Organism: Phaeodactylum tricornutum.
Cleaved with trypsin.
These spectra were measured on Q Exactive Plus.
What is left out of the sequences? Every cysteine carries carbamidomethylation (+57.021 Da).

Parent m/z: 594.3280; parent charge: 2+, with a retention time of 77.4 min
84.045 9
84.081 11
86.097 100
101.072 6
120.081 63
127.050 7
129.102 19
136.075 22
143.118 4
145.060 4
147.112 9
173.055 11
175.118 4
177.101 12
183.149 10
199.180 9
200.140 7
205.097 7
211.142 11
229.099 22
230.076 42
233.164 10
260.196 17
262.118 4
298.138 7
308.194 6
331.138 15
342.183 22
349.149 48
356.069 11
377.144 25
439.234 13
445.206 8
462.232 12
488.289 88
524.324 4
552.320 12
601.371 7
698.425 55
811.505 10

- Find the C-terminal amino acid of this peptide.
  K = lysine.

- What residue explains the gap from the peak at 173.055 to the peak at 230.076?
  Taking the difference yields 57.021, in agreement with glycine (G), residue mass 57.021.

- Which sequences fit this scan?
  N[Deamidated]GGFIPLPMIK 0.98

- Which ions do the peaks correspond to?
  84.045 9 ?
84.081 11 immonium K-NH3
86.097 100 immonium L/I
101.072 6 ?
120.081 63 immonium F
127.050 7 ?
129.102 19 y_1-H2O
136.075 22 ?
143.118 4 ?
145.060 4 a_2
147.112 9 y_1
173.055 11 b_2
175.118 4 ?
177.101 12 int(GF-CO)
183.149 10 int(IP-CO)
199.180 9 ?
200.140 7 ?
205.097 7 int(GF)
211.142 11 int(IP)
229.099 22 int(PM)
230.076 42 b_3
233.164 10 ?
260.196 17 y_2
262.118 4 int(GGF)
298.138 7 ?
308.194 6 int(PLP)
331.138 15 ?
342.183 22 int(LPM)
349.149 48 a_4
356.069 11 ?
377.144 25 b_4
439.234 13 int(PLPM)
445.206 8 ?
462.232 12 ?
488.289 88 y_4
524.324 4 ?
552.320 12 int(PLPMI)
601.371 7 y_5
698.425 55 y_6
811.505 10 y_7

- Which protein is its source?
  UDP-Glucose-Pyrophosphorylase/Phosphoglucomutase (UGP/PGM, B7GE51), residues 302 to 312.

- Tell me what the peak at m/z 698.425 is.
  For m/z 698.425, the assignment is y_6: the last 6 residues (PLPMIK), charge 1+.

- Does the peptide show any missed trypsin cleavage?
  None.

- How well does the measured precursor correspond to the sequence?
  Error -0.5 ppm vs. calculated m/z 594.3283.